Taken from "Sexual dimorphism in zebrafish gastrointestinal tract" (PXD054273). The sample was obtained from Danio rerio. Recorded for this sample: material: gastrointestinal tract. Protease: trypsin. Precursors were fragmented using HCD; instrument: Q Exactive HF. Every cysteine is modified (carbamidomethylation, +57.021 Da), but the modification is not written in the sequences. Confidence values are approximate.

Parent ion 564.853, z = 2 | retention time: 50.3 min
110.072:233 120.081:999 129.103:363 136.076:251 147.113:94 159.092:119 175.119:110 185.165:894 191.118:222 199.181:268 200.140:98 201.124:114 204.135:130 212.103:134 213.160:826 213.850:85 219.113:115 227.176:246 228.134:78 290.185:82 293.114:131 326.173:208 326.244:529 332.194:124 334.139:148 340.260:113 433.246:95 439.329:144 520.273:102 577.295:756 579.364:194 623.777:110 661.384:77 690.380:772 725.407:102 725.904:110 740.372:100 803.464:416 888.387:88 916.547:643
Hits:
- VILLLGSTGAGK (confidence 0.99)
Calculated mass: 1127.6914 Da
Intensity explained: 62%
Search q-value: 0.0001
Neutral mass: 1127.691 Da
Order not shown by the fragments: V1-I2, G9-A10
Fragment annotation: 129.103 (y1-H2O) | 147.113 (y1) | 185.165 (a2) | 199.181 (int. IL-CO) | 204.135 (y2) | 213.160 (b2) | 227.176 (int. IL) | 326.244 (b3) | 332.194 (y4) | 340.260 (int. ILL) | 433.246 (y5) | 439.329 (b4) | 520.273 (y6) | 577.295 (y7) | 690.380 (y8) | 803.464 (y9) | 916.547 (y10)